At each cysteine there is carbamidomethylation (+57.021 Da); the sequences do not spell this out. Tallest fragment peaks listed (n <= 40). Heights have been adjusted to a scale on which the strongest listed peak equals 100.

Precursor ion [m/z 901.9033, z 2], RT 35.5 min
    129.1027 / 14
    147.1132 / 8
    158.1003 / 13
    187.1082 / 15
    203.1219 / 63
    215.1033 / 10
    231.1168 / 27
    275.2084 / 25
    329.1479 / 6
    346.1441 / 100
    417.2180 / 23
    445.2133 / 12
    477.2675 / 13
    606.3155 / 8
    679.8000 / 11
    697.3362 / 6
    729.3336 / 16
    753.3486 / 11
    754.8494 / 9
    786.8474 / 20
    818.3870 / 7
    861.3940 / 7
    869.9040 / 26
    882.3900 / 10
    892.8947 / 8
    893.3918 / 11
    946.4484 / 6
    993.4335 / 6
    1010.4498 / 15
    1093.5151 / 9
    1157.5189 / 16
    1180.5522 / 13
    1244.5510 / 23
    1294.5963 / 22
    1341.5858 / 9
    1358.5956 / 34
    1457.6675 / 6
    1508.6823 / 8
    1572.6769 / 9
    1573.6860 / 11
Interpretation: MVDVNSFQEM(+15.99)ESDKK
Match confidence: 0.99
Close rivals: none close
Mods: oxidation on M10
Formula: C74H119N19O29S2
Precursor mass error: +3.2 ppm
Backbone bonds with an ion: 12 of 14
Protein: Hydroperoxide isomerase ALOXE3 (ALOXE3, Q9BYJ1)
Precursor neutral mass: 1801.792 Da
Fragment annotation:
147.1132: y1
275.2084: y2
477.2675: y4
606.3155: y5
753.3486: y6
882.3900: y7
1010.4498: y8
1157.5189: y9
1244.5510: y10
1358.5956: y11
679.8000: y11++
1457.6675: y12
729.3336: y12++
1572.6769: y13
786.8474: y13++
231.1168: b2
346.1441: b3
445.2133: b4
129.1027: y1-H2O
818.3870: y7-CH4SO
946.4484: y8-CH4SO
1093.5151: y9-CH4SO
1180.5522: y10-CH4SO
1294.5963: y11-CH4SO
697.3362: y12-CH4SO++
1508.6823: y13-CH4SO
754.8494: y13-CH4SO++
203.1219: a2
417.2180: a4
869.9040: parent-CH4SO++
892.8947: parent-H2O++
893.3918: parent-NH3++
187.1082: int(VD-CO)
215.1033: int(VD)
329.1479: int(DVN)
1573.6860: y13 isotope

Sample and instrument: Sampled organism(s): Homo sapiens. Precursor fragmentation: HCD.